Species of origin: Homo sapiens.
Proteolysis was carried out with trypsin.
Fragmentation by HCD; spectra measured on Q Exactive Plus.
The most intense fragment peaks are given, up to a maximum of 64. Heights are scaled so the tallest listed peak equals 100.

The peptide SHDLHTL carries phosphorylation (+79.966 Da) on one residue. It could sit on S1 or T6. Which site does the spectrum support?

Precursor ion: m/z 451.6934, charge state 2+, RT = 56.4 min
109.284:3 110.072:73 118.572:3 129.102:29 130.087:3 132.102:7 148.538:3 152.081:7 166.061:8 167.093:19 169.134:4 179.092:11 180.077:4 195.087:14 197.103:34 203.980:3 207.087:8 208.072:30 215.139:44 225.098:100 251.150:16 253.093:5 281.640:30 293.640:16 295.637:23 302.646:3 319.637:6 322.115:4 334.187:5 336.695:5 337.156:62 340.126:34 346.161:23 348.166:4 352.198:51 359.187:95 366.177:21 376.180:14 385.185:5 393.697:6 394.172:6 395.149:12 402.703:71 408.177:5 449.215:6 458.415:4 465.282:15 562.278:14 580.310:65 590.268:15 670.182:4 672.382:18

The modification must be on T6, not on S1, to fit b2 at 225.098, b5^2 at 295.637 and b3 at 340.126. The modification is placed on T6, which gives SHDLHT(ph)L.

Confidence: secure
Marked peaks: {"y1": 132.102, "y6^2": 408.177, "b2": 225.098, "b3": 340.126, "b5": 590.268, "b5^2": 295.637, "y2-H3PO4": 215.139, "y3-H3PO4": 352.198, "y4-H3PO4": 465.282, "y5-H3PO4": 580.310, "y6-H3PO4^2": 359.187, "b2-H2O": 207.087, "b3-H2O": 322.115, "b6-H3PO4^2": 337.156, "a2": 197.103, "precursor-H3PO4^2": 402.703, "int(LH)": 251.150, "int(HD)": 253.093, "int(HDL)": 366.177, "imm(H)": 110.072}